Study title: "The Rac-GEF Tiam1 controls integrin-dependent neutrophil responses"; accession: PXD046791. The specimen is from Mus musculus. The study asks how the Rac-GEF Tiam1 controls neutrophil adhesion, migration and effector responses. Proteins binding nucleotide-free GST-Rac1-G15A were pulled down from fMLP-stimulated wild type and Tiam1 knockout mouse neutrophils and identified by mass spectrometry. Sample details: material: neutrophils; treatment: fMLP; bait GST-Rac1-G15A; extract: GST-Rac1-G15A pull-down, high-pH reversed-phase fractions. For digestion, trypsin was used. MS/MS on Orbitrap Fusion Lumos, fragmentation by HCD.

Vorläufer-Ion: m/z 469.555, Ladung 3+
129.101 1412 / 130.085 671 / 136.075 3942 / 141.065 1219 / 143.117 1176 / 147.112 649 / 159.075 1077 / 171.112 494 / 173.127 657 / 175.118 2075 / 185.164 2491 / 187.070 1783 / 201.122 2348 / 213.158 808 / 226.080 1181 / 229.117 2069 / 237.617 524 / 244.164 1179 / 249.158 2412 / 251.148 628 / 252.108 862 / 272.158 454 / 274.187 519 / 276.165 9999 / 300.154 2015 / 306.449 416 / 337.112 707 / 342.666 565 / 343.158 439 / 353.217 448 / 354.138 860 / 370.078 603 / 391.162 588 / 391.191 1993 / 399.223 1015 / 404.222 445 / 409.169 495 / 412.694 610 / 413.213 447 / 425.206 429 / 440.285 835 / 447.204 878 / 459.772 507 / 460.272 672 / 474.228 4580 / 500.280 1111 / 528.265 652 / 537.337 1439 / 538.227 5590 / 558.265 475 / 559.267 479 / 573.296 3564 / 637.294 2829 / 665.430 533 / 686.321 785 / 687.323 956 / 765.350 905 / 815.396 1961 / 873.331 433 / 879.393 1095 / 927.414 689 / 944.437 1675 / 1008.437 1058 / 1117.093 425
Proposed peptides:
#1 ADIVENQVM(ox)DTR (confidence 99%)
Modifications: oxidation on M9
Formula: C56H95N17O23S
Calculated monoisotopic mass: 1405.6507 Da
Matched intensity: 52%
From protein: Glutathione S-transferase Mu 1 (Gstm1, P10649)
Location: 97-108
Species: Mus musculus
Observed mass: 1405.643 Da
Fragment assignments: 175.118 is y1, 276.165 is y2, 391.191 is y3, 538.227 is y4, 637.294 is y5, 765.350 is y6, 879.393 is y7, 1008.437 is y8, 187.070 is b2, 300.154 is b3, 399.223 is b4, 528.265 is b5, 474.228 is y4-CH4SO, 573.296 is y5-CH4SO, 815.396 is y7-CH4SO, 944.437 is y8-CH4SO, 159.075 is a2, 272.158 is a3, 343.158 is int. VEN